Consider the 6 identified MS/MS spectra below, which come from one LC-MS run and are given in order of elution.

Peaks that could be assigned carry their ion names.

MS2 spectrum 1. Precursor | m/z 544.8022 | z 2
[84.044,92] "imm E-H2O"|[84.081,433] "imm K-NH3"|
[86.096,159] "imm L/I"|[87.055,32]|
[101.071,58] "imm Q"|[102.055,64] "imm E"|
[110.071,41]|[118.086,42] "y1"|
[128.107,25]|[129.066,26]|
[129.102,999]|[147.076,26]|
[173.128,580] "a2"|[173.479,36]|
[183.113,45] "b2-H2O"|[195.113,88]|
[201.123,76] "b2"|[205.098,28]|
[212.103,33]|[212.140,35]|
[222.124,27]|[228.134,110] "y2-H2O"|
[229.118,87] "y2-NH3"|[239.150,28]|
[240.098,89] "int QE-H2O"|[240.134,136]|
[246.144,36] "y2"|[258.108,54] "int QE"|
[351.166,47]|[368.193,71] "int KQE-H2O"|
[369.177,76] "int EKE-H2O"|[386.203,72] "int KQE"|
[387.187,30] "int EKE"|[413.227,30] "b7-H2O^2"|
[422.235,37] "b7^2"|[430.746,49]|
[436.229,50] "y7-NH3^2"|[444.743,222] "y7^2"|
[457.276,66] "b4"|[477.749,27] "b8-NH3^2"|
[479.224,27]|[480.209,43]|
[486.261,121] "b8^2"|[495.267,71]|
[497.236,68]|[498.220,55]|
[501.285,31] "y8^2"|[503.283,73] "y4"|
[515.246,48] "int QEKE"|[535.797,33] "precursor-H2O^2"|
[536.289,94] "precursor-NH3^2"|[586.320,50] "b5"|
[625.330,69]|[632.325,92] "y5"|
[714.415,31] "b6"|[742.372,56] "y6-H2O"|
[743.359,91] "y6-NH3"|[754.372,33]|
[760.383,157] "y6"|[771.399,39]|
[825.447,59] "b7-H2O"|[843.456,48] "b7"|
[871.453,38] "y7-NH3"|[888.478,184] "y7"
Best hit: SLKQEKEQV
Probability correct: 0.99
Intensity explained: 65%
Neutral mass: 1087.590 Da

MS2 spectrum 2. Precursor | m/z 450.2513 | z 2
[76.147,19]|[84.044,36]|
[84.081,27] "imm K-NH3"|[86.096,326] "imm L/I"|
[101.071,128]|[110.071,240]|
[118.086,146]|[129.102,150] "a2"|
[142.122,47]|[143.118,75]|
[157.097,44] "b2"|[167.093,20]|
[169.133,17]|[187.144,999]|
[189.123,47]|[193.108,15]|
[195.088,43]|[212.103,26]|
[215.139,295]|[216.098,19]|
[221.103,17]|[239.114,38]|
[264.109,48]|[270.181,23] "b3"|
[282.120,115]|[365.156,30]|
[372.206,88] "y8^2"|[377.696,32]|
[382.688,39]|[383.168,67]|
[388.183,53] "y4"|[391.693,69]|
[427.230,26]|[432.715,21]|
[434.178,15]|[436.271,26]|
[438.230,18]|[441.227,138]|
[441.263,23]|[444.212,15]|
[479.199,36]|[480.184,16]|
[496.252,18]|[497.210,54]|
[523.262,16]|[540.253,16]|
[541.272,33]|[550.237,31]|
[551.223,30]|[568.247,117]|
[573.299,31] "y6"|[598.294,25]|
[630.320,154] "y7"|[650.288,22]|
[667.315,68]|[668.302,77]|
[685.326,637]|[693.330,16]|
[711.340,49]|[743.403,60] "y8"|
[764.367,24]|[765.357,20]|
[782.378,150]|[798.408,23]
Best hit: GVIGGKPNSA
Probability correct: 0.90
Intensity explained: 18%
Neutral mass: 898.488 Da
Likely also present: TLSGHTNAV [z=2] - y1 118.086 | y2 189.123 | b2 215.139 | b5 496.252 | y5 541.272 | y6 598.294 | y7 685.326 | b7 711.340 | b8 782.378 | y8 798.408

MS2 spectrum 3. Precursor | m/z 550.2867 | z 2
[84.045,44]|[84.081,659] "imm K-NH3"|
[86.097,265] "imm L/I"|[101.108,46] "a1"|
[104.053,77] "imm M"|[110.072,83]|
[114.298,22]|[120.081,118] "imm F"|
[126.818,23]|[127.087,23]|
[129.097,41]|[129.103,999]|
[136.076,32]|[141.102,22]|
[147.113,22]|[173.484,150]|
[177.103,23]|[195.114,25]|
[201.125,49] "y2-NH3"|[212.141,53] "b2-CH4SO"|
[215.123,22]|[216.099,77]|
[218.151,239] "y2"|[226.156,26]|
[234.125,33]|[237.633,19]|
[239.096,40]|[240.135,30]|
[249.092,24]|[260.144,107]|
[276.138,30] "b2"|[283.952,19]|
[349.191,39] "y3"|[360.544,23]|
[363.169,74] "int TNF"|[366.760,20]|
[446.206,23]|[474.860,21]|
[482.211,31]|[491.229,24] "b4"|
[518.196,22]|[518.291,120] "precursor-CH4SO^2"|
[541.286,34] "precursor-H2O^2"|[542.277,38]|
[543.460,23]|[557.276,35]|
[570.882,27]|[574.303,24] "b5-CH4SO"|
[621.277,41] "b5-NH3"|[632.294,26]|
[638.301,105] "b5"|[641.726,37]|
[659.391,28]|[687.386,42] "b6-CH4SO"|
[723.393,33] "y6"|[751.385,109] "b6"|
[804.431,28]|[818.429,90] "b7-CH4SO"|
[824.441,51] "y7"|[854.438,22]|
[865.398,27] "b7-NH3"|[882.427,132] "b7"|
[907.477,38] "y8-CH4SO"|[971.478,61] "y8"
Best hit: KM[Oxidation]TNFIMKA
Probability correct: 0.99
Intensity explained: 53%
Neutral mass: 1098.559 Da

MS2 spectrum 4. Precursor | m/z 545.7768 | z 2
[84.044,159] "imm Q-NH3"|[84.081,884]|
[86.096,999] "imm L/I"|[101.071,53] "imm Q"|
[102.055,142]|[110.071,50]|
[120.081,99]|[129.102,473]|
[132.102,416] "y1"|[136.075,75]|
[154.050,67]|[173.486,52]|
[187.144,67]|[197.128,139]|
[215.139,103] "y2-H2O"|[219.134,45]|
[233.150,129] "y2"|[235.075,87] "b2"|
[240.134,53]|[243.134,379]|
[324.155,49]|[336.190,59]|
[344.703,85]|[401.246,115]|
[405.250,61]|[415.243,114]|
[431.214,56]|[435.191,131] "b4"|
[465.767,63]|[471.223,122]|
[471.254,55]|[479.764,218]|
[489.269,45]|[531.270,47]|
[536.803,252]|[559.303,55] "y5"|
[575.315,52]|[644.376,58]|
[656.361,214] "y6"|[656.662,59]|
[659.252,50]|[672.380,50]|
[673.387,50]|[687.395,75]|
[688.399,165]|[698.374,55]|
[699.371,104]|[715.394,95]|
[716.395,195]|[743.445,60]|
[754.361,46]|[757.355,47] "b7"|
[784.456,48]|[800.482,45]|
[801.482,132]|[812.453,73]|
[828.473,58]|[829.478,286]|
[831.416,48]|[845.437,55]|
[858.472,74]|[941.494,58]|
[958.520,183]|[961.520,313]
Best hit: SM[Oxidation]LSPPQTTL
Probability correct: 0.99
Intensity explained: 27%
Neutral mass: 1089.539 Da
Likely also present: KMDRALLEL [z=2] - b4 531.270 | b6 715.394 | b7 828.473 | y7 829.478

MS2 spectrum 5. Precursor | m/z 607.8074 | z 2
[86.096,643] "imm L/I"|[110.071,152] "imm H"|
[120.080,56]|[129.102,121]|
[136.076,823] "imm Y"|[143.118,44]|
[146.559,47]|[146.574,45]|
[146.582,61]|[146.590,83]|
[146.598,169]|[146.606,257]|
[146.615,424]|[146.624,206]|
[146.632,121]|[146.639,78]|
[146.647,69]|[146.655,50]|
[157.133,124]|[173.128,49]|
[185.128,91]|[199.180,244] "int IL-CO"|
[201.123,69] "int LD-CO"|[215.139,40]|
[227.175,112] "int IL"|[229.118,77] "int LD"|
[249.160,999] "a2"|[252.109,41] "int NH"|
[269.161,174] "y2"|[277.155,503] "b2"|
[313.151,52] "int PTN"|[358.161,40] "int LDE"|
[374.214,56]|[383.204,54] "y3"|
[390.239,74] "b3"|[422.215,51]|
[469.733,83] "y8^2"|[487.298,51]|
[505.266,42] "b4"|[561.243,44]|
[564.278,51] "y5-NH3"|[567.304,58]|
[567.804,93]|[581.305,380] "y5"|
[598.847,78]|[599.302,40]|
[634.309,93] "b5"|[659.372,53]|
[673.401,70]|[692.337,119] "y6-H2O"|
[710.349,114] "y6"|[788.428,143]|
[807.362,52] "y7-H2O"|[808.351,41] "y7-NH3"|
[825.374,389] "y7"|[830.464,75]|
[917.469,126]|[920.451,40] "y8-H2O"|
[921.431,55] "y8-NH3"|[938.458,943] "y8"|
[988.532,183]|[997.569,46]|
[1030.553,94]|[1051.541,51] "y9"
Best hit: YILDEPTNHL
Probability correct: 0.99
Intensity explained: 66%
Neutral mass: 1213.600 Da
Likely also present: ALLEDSVIRQA [z=2] - b2 185.128 | y3 374.214 | y4 487.298 | y6 673.401 | y7 788.428 | y8 917.469 | b9 997.569 | y9 1030.553

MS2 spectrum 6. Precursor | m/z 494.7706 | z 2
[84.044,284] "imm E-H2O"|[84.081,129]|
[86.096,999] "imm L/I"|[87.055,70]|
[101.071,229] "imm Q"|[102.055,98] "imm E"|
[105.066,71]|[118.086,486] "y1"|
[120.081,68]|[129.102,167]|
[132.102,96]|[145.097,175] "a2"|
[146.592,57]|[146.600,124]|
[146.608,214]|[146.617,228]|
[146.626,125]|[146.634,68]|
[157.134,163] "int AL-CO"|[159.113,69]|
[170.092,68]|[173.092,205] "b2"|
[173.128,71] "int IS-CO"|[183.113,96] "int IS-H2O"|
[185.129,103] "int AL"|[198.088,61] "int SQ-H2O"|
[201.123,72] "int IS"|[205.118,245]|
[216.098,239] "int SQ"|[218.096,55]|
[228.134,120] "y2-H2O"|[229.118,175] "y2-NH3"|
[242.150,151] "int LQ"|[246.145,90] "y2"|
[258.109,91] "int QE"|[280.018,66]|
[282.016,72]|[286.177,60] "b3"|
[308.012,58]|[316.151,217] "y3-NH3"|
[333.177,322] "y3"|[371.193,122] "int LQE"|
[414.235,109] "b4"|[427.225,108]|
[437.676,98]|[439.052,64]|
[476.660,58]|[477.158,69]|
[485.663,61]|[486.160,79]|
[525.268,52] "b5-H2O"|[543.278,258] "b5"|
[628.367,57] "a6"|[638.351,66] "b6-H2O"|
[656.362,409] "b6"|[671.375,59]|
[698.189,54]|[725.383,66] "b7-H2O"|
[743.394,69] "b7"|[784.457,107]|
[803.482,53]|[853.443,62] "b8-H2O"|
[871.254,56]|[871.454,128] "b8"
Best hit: TALQEISQV
Probability correct: 0.99
Intensity explained: 67%
Neutral mass: 987.527 Da

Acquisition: Taxonomy: Homo sapiens. Sample conditions: run type: fraction series; strain: SK-N-MC expressing HLA-A*02:01; material: cells; health: Ewing sarcoma; treatment: interferon gamma; dose: 100 IU/mL; time: 24 h; extract: HLA class I peptides (bb7.2 immunoprecipitation); fraction: 9. Digestion protocol: none (no protease). Precursors were fragmented using HCD; instrument: Orbitrap Fusion.